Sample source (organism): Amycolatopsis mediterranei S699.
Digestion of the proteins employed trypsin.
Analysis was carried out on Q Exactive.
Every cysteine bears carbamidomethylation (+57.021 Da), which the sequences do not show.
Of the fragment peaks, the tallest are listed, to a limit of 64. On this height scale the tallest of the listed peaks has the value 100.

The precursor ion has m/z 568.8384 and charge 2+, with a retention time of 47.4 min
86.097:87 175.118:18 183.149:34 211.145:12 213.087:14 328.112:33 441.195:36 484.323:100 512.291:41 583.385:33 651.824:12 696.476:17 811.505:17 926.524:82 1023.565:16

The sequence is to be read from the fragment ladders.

With a charge of 2+, the precursor at m/z 568.8384 amounts to 1135.662 Da as a neutral molecule.

Reading from the C-terminal end, the y series starts at water plus a proton (19.018):
y1 175.118: +156.100 = R
y 484.323: +309.205 = a gap of unknown composition
y 583.385: +99.062 = V
y 696.476: +113.091 = L/I
y 811.505: +115.029 = D
y 926.524: +115.019 = D
y 1023.565: +97.041 = P
Subtracting the last y ion from MH+: 113.10 = L/I

The b-ion series, read from the N-terminus, with a start of 1.007 (one proton):
b2 211.145: +210.138 = a gap that fits L/I + P (order open)
b4 441.195: +230.050 = a mass that would fit D + D

Result: LPDDLV[309.205]R, incomplete where a mass is shown. Read L as L or I.

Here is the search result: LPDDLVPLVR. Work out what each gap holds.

The gap of 309.205 is PLV, calculated 309.205.
Its calculated mass is 1135.660 Da, and the precursor gives 1135.662.

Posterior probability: 0.99
Assignments:
86.097 → imm. L/I
175.118 → y1
183.149 → a2
211.145 → b2
213.087 → int. PD
328.112 → int. PDD
441.195 → b4
484.323 → y4
512.291 → y9++
583.385 → y5
696.476 → y6
811.505 → y7
926.524 → y8
1023.565 → y9